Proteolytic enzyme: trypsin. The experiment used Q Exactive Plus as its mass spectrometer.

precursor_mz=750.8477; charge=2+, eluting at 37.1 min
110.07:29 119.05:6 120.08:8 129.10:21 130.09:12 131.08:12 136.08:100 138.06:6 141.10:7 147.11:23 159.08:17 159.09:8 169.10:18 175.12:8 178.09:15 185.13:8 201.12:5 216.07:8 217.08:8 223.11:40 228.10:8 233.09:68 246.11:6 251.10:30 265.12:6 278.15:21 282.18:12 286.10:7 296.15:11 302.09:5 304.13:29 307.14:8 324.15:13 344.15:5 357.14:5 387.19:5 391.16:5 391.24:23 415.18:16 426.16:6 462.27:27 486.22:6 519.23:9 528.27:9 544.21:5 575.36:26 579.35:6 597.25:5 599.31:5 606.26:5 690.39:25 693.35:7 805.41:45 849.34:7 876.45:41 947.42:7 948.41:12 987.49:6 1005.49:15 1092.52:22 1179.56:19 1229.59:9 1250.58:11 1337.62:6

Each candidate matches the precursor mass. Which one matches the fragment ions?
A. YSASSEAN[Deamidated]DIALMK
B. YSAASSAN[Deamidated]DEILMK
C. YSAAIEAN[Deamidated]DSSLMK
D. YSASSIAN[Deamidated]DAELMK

A. Matched ions (b and y): 14 for A, 7 for B, 7 for C and 9 for D.

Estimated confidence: confident, 99%
Annotated peaks: 136.08 Imm-Y, 233.09 b2-H2O, 805.41 y7, 876.45 y8, 223.11 a2, 251.10 b2, 304.13 b3-H2O, 462.27 y4, 575.36 y5, 690.39 y6, 147.11 y1, 391.24 y3, 1092.52 y10, 278.15 y2, 129.10 y1-H2O, 1179.56 y11, 159.08 internal SA, 415.18 internal AN[Deamidated]DI, 1005.49 y9, 130.09 y1-NH3, 131.08 internal SA-CO, 1250.58 y12, 217.08 internal SE, 185.13 internal IA, 228.10 internal SAS-H2O, 1337.62 y13, 987.49 y9-H2O, 246.11 internal SAS, 391.16 b4-H2O, 344.15 internal N[Deamidated]DI